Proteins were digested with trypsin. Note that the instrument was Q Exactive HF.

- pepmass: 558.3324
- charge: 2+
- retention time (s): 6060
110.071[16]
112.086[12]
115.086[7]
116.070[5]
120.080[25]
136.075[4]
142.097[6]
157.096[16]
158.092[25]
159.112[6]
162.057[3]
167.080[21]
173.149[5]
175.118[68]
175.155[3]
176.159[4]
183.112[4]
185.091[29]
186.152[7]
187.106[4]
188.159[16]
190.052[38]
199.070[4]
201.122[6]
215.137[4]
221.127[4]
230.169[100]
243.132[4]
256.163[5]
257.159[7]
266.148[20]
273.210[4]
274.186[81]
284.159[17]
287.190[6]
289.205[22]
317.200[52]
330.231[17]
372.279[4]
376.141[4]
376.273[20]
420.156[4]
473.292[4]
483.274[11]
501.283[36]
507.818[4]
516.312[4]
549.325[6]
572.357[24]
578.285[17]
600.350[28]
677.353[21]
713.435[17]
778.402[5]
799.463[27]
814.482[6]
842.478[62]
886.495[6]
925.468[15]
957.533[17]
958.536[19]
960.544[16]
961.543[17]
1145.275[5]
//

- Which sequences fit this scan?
  (tmt)-SPSVLEVR
Conf.: almost certain

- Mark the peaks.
  230.169 intact tag | 274.186 y2 | 175.118 y1 | 842.478 b6 | 317.200 b1 | 501.283 b3 | 185.091 int. PS | 600.350 b4 | 799.463 y7 | 158.092 y1-NH3 | 572.357 a4 | 289.205 a1 | 167.080 int. PS-H2O | 266.148 int. PSV-H2O | 284.159 int. PSV | 713.435 b5 | 157.096 int. PS-CO | 112.086 immonium R-NH3 | 483.274 b3-H2O | 257.159 y2-NH3 | 814.482 a6 | 159.112 int. SV-CO | 549.325 precursor-H2O(2+) | 516.312 y4 | 215.137 int. LE-CO | 187.106 int. SV | 473.292 a3 | 243.132 int. LE

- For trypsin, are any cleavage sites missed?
  The peptide contains none.